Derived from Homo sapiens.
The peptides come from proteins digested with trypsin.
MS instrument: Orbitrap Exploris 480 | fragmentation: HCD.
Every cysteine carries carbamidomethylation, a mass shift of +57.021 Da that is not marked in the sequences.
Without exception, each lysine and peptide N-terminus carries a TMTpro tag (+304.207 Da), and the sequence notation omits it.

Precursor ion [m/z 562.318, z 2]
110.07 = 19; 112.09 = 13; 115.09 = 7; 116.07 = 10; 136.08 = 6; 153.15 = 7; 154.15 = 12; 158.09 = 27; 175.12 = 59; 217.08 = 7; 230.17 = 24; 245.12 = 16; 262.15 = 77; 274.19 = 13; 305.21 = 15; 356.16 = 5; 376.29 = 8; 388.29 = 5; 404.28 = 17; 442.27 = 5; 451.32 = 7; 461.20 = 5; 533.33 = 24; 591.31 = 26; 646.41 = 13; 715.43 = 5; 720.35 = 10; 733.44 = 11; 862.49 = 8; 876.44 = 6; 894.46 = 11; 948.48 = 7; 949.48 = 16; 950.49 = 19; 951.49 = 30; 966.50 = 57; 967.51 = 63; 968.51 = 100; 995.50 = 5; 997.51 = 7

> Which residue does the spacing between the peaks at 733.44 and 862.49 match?
A gap of 129.05 fits glutamate (E), residue mass 129.04.

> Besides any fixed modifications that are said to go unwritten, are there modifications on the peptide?
Nope.

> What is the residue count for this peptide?
Peptide length = 7 residues.

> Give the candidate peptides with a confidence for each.
VELSESR [0.99]

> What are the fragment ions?
m/z 175.12: y1+
m/z 262.15: y2+
m/z 591.31: y5+
m/z 720.35: y6+
m/z 404.28: b1+
m/z 533.33: b2+
m/z 646.41: b3+
m/z 733.44: b4+
m/z 862.49: b5+
m/z 158.09: y1-NH3+
m/z 245.12: y2-NH3+
m/z 461.20: y4-NH3+
m/z 715.43: b4-H2O+
m/z 376.29: a1+
m/z 112.09: R-NH3 immonium
m/z 305.21: tag ion

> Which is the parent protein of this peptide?
DNA replication licensing factor MCM3 (MCM3, P25205), residues 737 to 743.